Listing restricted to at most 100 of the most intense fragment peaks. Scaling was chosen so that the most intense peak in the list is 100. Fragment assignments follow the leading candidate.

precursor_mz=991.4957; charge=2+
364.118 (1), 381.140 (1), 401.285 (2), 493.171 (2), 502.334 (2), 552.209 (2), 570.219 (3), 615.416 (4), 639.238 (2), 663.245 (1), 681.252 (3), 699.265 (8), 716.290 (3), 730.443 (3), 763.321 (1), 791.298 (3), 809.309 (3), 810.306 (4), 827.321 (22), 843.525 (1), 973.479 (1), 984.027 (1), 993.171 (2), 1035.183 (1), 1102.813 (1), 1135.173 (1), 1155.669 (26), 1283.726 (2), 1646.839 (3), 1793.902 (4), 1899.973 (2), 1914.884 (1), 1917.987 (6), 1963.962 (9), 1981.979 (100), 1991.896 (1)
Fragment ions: 364.118 is int. SM(ox)E, 401.285 is y3, 502.334 is y4, 552.209 is b5-H2O, 570.219 is b5, 615.416 is y5, 681.252 is b6-H2O, 699.265 is b6, 730.443 is y6, 763.321 is b7-CH4SO, 809.309 is b7-H2O, 827.321 is b7, 843.525 is y7, 1155.669 is y11, 1283.726 is y12, 1646.839 is y15, 1793.902 is y16, 1981.979 is precursor
Interpretation: STFSM(ox)EQPGGTLDLTLIR
Probability: 99%
Mods: oxidation on M5 | Molecular formula: C85H140N22O30S | Calculated mass: 1980.9826 Da | Intensity explained: 81% | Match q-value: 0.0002 | Protein match: Transcription intermediary factor 1-beta (Trim28, Q62318) | Stretches of unproven order: S1-T2, S4-M5, P8-T11, L16-R18

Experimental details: This sample is of Mus musculus origin. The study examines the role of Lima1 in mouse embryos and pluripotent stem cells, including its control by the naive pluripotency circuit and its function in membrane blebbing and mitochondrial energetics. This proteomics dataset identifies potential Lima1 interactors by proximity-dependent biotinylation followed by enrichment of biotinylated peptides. Digestion: trypsin. What were the spectra measured on? timsTOF Pro. Fragment m/z values are singly charged equivalents where a charge could be assigned, and as recorded otherwise.